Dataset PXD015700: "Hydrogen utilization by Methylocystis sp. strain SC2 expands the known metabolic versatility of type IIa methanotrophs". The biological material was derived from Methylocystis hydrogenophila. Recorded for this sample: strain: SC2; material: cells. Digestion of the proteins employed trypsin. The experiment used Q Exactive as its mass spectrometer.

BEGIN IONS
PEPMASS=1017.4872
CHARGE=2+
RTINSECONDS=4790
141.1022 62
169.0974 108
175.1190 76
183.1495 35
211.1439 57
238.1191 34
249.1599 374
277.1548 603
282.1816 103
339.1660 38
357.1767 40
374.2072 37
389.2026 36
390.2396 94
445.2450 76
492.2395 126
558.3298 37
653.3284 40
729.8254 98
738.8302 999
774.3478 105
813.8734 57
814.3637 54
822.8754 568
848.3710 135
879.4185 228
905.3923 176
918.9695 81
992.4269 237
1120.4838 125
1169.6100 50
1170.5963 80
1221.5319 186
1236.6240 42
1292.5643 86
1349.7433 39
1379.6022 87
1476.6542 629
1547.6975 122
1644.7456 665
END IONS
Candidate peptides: {"IYLPAPSATQSGPGSDMWR": "confident, 99%"}
PTMs: none
Calculated monoisotopic mass: 2032.9677 Da
Precursor error: -3.8 ppm
Share of listed intensity explained: 94%
Observed mass: 2032.960 Da
Order not shown by the fragments: I1-Y2, P13-D16, M17-W18
Fragment assignments: 738.83 (y14 2+), 1644.75 (y16), 1476.65 (y14), 277.15 (b2), 822.88 (y16 2+), 249.16 (a2), 992.43 (y9), 879.42 (y17 2+), 1221.53 (y11), 905.39 (y8), 848.37 (y7), 492.24 (y3), 1120.48 (y10), 1547.70 (y15), 169.10 (internal-PA), 774.35 (y15 2+), 282.18 (internal-LPA), 729.83 (y14-H2O 2+), 390.24 (b3), 1379.60 (y13), 1292.56 (y12), 175.12 (y1), 445.25 (internal-YLPA), 141.10 (internal-PA-CO), 813.87 (y16-H2O 2+), 211.14 (internal-LP), 814.36 (y16-NH3 2+), 357.18 (internal-PSAT), 558.33 (b5), 374.21 (internal-YLP), 183.15 (internal-LP-CO)